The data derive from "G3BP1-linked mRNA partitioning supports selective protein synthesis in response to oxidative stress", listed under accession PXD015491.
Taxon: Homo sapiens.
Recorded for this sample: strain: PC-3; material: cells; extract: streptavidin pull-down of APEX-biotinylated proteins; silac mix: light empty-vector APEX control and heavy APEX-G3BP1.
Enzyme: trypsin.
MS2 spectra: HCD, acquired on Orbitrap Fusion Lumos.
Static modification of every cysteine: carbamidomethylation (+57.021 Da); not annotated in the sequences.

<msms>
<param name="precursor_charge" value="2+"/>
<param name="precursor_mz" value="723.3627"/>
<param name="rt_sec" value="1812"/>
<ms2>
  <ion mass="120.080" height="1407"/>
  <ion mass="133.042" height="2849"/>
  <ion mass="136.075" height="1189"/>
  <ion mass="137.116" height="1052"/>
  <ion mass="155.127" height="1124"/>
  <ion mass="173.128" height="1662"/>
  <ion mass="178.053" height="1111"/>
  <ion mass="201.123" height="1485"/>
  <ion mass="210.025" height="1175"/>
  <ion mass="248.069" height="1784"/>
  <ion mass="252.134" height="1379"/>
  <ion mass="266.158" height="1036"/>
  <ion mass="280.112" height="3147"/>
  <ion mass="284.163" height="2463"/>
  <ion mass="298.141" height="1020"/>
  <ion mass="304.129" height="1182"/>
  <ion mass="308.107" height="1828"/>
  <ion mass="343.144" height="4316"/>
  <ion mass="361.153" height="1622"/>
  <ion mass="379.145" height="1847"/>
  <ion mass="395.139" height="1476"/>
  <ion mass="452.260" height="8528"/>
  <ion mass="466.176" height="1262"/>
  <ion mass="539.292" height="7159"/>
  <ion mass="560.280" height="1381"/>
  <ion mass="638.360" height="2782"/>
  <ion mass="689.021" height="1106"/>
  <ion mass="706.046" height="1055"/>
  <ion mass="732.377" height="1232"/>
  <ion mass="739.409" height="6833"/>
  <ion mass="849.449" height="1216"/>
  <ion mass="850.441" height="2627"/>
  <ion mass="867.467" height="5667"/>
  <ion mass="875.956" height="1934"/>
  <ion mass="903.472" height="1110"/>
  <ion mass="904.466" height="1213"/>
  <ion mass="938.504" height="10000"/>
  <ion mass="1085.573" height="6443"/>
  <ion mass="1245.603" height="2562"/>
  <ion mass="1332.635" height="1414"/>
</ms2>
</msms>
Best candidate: LSCFAQTVSPAEK[+8.0142], probability 0.99
Mods: a heavy SILAC label on K13
Chemical formula: C56[13C]6H100N14[15N]2O21S
Monoisotopic mass: 1444.7112 Da
Precursor error: -0.2 ppm
Intensity explained: 85%
Cleavages seen: 10 of 12
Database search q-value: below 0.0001
From protein: Fascin (FSCN1, Q16658)
Protein positions: 119-131
Neutral mass: 1444.711 Da
Residues the ladder does not order: P10-E12
Annotation: 120.080 F immonium, 133.042 C(cam) immonium, 137.116 y1-H2O, 155.127 y1, 173.128 a2, 201.123 b2, 248.069 int. SC, 266.158 y2-H2O, 280.112 int. CF-CO, 284.163 int. VSP, 298.141 int. PAE, 308.107 int. CF, 343.144 b3-H2O, 361.153 b3, 379.145 int. CFA, 395.139 int. SCF, 452.260 y4, 466.176 int. SCFA, 539.292 y5, 638.360 y6, 739.409 y7, 849.449 y8-H2O, 850.441 y8-NH3, 867.467 y8, 938.504 y9, 1085.573 y10, 1245.603 y11, 1332.635 y12